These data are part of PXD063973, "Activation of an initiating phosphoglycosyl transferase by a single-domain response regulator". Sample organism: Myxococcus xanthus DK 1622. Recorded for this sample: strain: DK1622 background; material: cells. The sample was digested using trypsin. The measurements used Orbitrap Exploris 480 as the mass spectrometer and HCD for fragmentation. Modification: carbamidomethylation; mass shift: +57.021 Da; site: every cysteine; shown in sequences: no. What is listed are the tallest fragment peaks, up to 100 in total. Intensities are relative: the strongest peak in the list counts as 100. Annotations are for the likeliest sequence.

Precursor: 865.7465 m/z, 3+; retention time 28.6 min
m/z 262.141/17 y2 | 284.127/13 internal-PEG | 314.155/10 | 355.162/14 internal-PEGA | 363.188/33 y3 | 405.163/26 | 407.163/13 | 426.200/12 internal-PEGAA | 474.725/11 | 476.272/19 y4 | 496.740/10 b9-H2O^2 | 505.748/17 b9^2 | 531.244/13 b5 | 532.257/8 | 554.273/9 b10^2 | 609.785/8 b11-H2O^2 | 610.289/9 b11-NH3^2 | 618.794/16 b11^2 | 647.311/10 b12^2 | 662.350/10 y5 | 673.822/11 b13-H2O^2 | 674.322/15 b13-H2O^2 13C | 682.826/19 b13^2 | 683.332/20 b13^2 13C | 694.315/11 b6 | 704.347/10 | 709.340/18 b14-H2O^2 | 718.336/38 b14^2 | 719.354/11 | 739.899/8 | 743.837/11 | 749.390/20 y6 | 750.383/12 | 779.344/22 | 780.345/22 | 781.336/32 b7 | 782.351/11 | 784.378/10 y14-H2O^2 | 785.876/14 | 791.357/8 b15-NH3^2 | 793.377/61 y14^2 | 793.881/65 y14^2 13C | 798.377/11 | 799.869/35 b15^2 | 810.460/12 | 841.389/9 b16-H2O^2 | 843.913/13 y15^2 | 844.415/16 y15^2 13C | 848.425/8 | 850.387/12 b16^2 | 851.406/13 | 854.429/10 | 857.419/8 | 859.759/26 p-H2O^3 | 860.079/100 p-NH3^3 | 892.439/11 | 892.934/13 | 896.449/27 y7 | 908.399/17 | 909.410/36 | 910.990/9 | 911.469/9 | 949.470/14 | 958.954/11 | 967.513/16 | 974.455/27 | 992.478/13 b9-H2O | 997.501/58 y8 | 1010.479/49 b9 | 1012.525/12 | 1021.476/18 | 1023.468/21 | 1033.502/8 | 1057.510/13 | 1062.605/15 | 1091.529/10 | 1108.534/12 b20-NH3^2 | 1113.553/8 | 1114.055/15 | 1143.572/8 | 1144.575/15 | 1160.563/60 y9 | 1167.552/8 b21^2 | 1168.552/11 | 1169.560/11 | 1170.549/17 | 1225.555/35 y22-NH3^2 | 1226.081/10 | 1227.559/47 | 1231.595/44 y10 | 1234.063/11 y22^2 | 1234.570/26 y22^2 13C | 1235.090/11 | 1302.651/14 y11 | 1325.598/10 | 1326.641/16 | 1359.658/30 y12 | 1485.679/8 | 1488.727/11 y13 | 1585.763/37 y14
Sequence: KGTEDYSKTPEGAAYTFSWLTDK (99%)
Elemental formula: C117H171N27O40; Theoretical neutral mass: 2594.2177 Da; Cleavages seen: 18 of 22; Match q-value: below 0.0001; From protein: PrkA protein (prkA, Q1D060); Order not fixed by the main ion series: G2-D5, D22-K23